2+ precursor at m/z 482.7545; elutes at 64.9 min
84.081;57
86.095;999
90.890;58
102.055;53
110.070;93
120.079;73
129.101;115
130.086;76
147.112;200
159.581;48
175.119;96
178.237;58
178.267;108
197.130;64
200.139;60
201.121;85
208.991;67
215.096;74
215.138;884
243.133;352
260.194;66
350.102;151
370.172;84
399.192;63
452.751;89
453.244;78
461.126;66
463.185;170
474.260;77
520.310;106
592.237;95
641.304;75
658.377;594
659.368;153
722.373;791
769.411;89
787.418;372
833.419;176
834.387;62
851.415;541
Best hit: IESDM(+15.99)LIK (secure, 99%)
PTMs: oxidation on M5 | Monoisotopic mass: 963.4947 Da | Error: -0.2 ppm | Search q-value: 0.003 | Observed mass: 963.494 Da
Annotated peaks: [(147.112, "y1"), (260.194, "y2"), (520.310, "y4"), (722.373, "y6"), (851.415, "y7"), (243.133, "b2"), (592.237, "b5"), (129.101, "y1-H2O"), (130.086, "y1-NH3"), (658.377, "y6-CH4SO"), (787.418, "y7-CH4SO"), (833.419, "y7-H2O"), (834.387, "y7-NH3"), (215.138, "a2"), (350.102, "internal-SDM(+15.99)"), (463.185, "internal-SDM(+15.99)L"), (84.081, "immonium K-NH3"), (86.095, "immonium L/I"), (102.055, "immonium E")]

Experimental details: For digestion, trypsin was used. Fragmentation | HCD.